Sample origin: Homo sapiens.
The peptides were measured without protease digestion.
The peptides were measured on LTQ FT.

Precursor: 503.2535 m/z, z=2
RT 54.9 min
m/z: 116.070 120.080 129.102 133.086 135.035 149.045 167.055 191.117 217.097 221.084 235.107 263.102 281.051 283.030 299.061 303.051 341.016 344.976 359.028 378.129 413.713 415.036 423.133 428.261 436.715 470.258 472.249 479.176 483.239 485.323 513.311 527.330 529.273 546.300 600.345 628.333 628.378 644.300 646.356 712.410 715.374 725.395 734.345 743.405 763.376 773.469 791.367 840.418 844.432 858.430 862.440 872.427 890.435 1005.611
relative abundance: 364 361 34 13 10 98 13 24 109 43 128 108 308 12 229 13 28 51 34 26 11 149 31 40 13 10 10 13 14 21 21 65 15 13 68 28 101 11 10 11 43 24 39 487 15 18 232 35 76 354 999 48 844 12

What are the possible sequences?
#1 FDDTVRGVP | very strong

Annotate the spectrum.
862.440 a8; 890.435 b8; 743.405 y7; 116.070 y1; 120.080 imm(F); 858.430 y8; 791.367 b7; 235.107 a2; 263.102 b2; 628.378 y6; 527.330 y5; 872.427 b8-H2O; 428.261 y4; 734.345 b6; 840.418 y8-H2O; 378.129 b3; 725.395 y7-H2O; 763.376 a7; 436.715 b8-H2O^2+; 479.176 b4; 472.249 DTVR internal

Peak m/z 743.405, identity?
At m/z 743.405: y7, corresponding to the last 7 residues (DTVRGVP), charge 1+.